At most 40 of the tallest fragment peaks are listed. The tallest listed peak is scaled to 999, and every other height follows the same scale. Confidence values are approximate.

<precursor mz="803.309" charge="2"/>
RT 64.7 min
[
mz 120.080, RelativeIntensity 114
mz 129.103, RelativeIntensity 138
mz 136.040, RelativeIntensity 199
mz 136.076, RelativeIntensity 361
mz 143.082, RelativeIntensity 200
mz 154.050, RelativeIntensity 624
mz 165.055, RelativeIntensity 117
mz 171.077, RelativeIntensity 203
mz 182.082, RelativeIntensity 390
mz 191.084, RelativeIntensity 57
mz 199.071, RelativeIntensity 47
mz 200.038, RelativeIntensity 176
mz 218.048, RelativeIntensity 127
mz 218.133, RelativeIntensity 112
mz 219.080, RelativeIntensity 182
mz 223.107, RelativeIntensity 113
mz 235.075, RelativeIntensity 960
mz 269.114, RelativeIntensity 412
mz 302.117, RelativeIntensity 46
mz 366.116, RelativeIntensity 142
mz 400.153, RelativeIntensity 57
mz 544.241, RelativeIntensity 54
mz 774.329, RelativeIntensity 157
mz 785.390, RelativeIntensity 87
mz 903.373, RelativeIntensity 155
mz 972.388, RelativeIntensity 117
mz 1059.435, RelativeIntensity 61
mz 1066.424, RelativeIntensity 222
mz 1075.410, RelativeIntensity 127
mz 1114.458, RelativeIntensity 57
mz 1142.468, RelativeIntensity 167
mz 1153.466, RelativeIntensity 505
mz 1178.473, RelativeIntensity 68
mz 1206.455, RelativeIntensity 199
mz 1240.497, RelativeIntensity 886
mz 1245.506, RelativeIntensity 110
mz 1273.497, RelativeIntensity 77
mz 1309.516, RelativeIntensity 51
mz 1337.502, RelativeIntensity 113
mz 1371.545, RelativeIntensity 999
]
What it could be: {"SM(ox)MSSYERSMMSY": 0.99}
Modifications: oxidation on M2
Molecular formula: C64H100N16O24S4
Bond coverage: 10 of 12
Protein match: Protein SON (SON, P18583)
Protein's organism: Homo sapiens
Measured neutral mass: 1604.603 Da
Order taken from the database: S1-M2, R8-S9
Fragment annotation: imm Y = 136.076, b2-CH4SO+ = 171.077, y1+ = 182.082, internal MS-CO = 191.084, internal MS = 219.080, b2+ = 235.075, y2+ = 269.114, b3-CH4SO+ = 302.117, b3+ = 366.116, y3+ = 400.153, y6+ = 774.329, y7+ = 903.373, y8+ = 1066.424, b9+ = 1075.410, b10-CH4SO+ = 1142.468, y9+ = 1153.466, a10+ = 1178.473, b10+ = 1206.455, y10+ = 1240.497, b11-CH4SO+ = 1273.497, b11+ = 1337.502, y11+ = 1371.545

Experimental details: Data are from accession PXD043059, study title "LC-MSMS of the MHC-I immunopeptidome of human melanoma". The sample was obtained from Homo sapiens. Conditions of this sample: extract: MHC class I immunoprecipitated peptides. Proteolytic digestion was not part of the sample preparation. The mass spectrometer was orbitrap.